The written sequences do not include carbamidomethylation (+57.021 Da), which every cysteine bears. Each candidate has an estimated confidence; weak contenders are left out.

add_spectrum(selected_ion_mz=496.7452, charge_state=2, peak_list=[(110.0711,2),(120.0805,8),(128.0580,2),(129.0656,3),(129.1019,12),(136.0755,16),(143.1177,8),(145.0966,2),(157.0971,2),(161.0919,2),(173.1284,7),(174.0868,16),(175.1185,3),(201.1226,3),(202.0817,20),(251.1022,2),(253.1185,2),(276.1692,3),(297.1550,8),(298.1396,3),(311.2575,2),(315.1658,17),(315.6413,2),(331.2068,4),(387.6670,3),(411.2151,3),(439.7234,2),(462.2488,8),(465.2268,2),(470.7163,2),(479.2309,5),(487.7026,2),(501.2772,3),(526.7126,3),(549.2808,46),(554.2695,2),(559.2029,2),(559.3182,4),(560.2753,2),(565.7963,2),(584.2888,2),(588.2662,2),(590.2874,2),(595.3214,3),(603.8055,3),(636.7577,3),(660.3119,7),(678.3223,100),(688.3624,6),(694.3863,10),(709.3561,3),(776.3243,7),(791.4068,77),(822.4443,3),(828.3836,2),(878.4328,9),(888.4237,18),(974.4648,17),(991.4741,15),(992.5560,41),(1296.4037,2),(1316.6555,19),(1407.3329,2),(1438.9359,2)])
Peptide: NSLESMGVR
Probability correct: 0.99
Mods: none | Molecular formula: C39H69N13O15S | Error: +0.2 ppm | Share of listed intensity explained: 58% | Bonds covered: 7 of 8 | Source protein: Proteasome adapter and scaffold protein ECM29 (Ecpas, Q6PDI5) | Protein positions: 1660-1668 | Taxon: Mus musculus | Stretches of unproven order: G7-V8
Annotation: 129.1019: int(GV-CO), 157.0971: int(GV), 173.1284: int(SL-CO), 174.0868: a2, 175.1185: y1, 201.1226: int(SL), 202.0817: b2, 297.1550: b3-H2O, 298.1396: b3-NH3, 315.1658: b3, 331.2068: y3, 439.7234: y8^2, 462.2488: y4, 549.2808: y5, 660.3119: y6-H2O, 678.3223: y6, 791.4068: y7, 878.4328: y8

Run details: This sample is of Mus musculus origin. Short-term expanded CD4+ T cells were lysed in n-dodecyl-β-maltoside buffer. Affinity purification was on Strep-Tactin beads with D-biotin elution, then tryptic digestion. Analysis was on an Orbitrap Fusion Lumos using DDA HCD for the spectral library and SWATH-MS for quantification. Sample conditions: material: CD4+ effector T cells; extract: Strep-Tactin affinity purification of PD-1 complexes. The proteins had been digested by trypsin. Source instrument: Orbitrap Fusion Lumos. These are deconvoluted peaks, so an ion of higher charge, the precursor included, can appear at its 1+ m/z.